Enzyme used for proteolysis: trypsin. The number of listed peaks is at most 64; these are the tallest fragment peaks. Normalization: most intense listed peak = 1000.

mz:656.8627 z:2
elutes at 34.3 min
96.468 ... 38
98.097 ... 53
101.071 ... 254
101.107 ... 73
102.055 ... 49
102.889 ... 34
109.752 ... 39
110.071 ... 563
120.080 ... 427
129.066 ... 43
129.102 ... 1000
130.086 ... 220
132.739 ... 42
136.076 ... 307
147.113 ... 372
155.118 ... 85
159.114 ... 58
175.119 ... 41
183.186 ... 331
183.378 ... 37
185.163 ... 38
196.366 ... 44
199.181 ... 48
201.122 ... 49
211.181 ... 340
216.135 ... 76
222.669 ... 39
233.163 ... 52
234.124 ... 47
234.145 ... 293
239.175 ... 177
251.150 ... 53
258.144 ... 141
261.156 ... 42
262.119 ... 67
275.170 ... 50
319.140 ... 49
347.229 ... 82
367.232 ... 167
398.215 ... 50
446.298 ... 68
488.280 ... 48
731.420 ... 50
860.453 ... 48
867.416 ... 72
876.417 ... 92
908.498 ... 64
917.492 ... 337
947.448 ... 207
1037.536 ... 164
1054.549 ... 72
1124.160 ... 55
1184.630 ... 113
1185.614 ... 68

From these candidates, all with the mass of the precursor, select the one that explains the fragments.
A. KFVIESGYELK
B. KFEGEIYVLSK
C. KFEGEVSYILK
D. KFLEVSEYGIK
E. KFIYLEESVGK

KFEGEIYVLSK, candidate B.

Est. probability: 0.99
Peak assignments:
| m/z | ion |
|---|---|
| 101.107 | a1 |
| 102.055 | imm(E) |
| 120.080 | imm(F) |
| 129.102 | y1-H2O |
| 130.086 | y1-NH3 |
| 136.076 | imm(Y) |
| 147.113 | y1 |
| 216.135 | y2-H2O |
| 234.145 | y2 |
| 347.229 | y3 |
| 446.298 | y4 |
| 867.416 | b7 |
| 908.498 | y8 |
| 1037.536 | y9 |
| 1184.630 | y10 |
Likely also present: FLHGEAIAIGMR, 2+, precursor 657.85. Ions: y1 175.119, b3 398.215, y7 731.420, y9 917.492, y10 1054.549